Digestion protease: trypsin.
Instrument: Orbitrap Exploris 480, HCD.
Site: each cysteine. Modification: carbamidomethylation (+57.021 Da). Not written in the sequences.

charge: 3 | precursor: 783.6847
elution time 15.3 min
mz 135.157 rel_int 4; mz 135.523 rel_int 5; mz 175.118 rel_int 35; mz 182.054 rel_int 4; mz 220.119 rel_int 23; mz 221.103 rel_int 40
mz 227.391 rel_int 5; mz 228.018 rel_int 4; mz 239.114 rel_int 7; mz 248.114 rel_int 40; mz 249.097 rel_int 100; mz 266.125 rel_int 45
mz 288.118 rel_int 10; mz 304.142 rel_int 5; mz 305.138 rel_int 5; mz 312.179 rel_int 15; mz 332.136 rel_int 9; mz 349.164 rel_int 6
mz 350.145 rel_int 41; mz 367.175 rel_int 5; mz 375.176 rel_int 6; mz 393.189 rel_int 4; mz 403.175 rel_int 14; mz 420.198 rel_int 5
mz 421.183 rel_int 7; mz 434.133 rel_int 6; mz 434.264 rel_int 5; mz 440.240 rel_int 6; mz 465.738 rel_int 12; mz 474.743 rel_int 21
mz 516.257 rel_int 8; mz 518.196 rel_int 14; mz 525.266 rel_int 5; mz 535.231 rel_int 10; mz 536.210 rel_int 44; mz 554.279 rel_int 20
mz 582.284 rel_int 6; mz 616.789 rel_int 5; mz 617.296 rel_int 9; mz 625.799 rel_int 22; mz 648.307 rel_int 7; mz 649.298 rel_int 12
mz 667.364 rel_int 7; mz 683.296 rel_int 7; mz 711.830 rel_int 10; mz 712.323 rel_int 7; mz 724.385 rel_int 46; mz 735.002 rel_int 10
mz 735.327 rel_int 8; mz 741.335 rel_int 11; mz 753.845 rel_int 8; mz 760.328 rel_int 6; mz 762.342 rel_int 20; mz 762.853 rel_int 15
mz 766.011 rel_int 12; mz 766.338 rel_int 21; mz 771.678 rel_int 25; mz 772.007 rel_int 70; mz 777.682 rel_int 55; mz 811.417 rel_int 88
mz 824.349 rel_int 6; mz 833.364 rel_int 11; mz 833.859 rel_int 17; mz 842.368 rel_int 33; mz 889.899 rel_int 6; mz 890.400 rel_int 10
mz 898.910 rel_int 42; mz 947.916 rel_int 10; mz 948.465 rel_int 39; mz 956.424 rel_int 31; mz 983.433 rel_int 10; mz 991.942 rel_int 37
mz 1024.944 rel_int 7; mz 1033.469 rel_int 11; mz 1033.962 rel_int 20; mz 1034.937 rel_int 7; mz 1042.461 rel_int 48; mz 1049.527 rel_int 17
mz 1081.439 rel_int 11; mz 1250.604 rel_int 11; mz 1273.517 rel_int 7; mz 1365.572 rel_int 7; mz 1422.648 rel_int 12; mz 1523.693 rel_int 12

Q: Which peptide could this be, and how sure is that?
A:
1. QHTADLCTGDSNTHSGINQHR, probability 0.99

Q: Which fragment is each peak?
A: 249.097 -> b2-NH3, 811.417 -> y7, 777.682 -> precursor-H2O³⁺, 1042.461 -> y19²⁺, 724.385 -> y6, 266.125 -> b2, 536.210 -> b5-NH3, 898.910 -> y16²⁺, 350.145 -> b3-NH3, 221.103 -> internal HT-H2O, 248.114 -> b2-H2O, 948.465 -> y8, 991.942 -> y18²⁺, 175.118 -> y1, 842.368 -> y15²⁺, 956.424 -> y17²⁺, 625.799 -> y11²⁺, 474.743 -> y8²⁺, 1033.962 -> y19-NH3²⁺, 762.342 -> y14²⁺, 554.279 -> y4, 833.859 -> y15-NH3²⁺, 1049.527 -> y9, 312.179 -> y2, 1422.648 -> y13, 465.738 -> y8-H2O²⁺, 1523.693 -> y14, 649.298 -> b6-NH3, 1250.604 -> y11, 833.364 -> y15-H2O²⁺, 1033.469 -> y19-H2O²⁺, 1081.439 -> b10-H2O, 288.118 -> internal TAD, 535.231 -> b5-H2O, 983.433 -> y18-NH3²⁺, 890.400 -> y16-NH3²⁺, 947.916 -> y17-NH3²⁺, 711.830 -> y13²⁺, 617.296 -> y11-NH3²⁺, 516.257 -> y9-H2O²⁺, 753.845 -> y14-NH3²⁺, 648.307 -> b6-H2O, 239.114 -> internal HT, 421.183 -> b4-NH3, 667.364 -> y5, 889.899 -> y16-H2O²⁺, 349.164 -> b3-H2O, 434.133 -> internal CTGD, 440.240 -> y3, 582.284 -> y10²⁺, 420.198 -> b4-H2O, 367.175 -> b3, 616.789 -> y11-H2O²⁺, 525.266 -> y9²⁺

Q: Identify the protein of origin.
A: High-osmolarity-induced transcription protein 1 (HOT1, Q03213, Saccharomyces cerevisiae), residues 261 to 281.

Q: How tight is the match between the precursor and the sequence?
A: The m/z calculates to 783.6843, so the error is +0.4 ppm.